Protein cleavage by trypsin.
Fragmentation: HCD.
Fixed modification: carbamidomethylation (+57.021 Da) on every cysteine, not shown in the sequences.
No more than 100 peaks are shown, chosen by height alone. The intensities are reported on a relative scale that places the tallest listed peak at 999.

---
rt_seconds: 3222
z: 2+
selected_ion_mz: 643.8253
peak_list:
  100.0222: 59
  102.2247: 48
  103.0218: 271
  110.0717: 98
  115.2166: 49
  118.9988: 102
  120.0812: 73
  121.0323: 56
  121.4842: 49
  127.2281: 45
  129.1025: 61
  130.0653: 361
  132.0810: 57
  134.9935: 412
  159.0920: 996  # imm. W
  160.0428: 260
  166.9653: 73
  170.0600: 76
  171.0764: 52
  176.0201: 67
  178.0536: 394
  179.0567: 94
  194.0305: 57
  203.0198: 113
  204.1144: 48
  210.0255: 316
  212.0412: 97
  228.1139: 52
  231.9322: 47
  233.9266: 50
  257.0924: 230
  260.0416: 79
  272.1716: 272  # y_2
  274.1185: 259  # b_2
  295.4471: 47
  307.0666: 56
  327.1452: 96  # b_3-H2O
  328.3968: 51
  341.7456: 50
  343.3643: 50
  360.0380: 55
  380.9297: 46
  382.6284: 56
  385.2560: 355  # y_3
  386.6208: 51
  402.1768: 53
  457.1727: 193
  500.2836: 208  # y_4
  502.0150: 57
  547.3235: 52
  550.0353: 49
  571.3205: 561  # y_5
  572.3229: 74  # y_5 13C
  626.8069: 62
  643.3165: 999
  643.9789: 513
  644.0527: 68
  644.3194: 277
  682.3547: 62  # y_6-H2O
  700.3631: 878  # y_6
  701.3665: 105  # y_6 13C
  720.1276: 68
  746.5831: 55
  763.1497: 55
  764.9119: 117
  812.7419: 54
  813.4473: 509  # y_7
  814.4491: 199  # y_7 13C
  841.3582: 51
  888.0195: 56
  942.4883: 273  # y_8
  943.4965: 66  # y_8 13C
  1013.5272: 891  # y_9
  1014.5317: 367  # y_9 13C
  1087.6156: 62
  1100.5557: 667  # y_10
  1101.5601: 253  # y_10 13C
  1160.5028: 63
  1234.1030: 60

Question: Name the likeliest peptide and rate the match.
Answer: WSAELEADLPR
Reliability: confident, 99%
Not ruled out: nothing close

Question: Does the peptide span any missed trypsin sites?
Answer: None were missed.

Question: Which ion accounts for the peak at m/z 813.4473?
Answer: m/z 813.4473 = y_7; the last 7 residues (LEADLPR), charge 1+.